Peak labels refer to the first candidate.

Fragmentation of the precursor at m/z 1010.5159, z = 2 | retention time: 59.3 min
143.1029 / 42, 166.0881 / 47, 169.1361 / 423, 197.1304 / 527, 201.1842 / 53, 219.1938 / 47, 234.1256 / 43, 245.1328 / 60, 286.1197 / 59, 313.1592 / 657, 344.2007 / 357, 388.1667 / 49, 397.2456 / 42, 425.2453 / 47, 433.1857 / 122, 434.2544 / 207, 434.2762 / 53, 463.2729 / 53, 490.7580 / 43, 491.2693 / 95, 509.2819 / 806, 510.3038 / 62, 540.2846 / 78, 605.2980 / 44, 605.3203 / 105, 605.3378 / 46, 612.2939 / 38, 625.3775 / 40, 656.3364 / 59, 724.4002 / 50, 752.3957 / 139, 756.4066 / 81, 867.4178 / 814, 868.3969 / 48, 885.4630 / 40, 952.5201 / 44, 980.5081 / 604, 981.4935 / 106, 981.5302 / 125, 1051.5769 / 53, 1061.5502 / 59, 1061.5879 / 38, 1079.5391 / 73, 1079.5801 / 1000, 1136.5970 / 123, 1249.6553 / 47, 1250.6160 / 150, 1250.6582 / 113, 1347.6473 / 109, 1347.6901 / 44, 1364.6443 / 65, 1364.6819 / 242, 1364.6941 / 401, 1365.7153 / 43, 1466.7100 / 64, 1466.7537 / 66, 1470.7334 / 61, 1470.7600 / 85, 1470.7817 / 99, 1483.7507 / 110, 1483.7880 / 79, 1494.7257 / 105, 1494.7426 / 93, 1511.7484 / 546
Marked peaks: 166.09 y1 | 313.16 y2 | 509.28 y4 | 656.34 y5 | 434.25 b1 | 491.27 b2 | 605.32 b3 | 752.40 b4 | 867.42 b5 | 980.51 b6 | 1079.58 b7 | 1136.60 b8 | 1250.62 b9 | 1364.68 b10 | 1511.75 b11 | 1061.55 b7-H2O | 1347.65 b10-NH3 | 1494.73 b11-NH3 | 463.27 a2 | 724.40 a4 | 1051.58 a7 | 1483.75 a11 | 169.14 int PV-CO | 197.13 int PV | 344.20 int FPV | 433.19 int GNNF
What it could be:
1. [iTRAQ8plex]-EGNFDLVGNNFPVFF (confidence 0.99)
Error: +6.3 ppm; Cleavages seen: 13 of 14; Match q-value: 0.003; Precursor neutral mass: 2019.017 Da

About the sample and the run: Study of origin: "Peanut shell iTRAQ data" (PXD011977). The sample analysed here came from Arachis hypogaea. Conditions of this sample: run type: fraction series; material: shell; extract: high-pH reversed-phase peptide fraction; itraq channels: mixed treatment conditions. Peptides were produced with trypsin as the protease. For these measurements the instrument was TripleTOF 5600.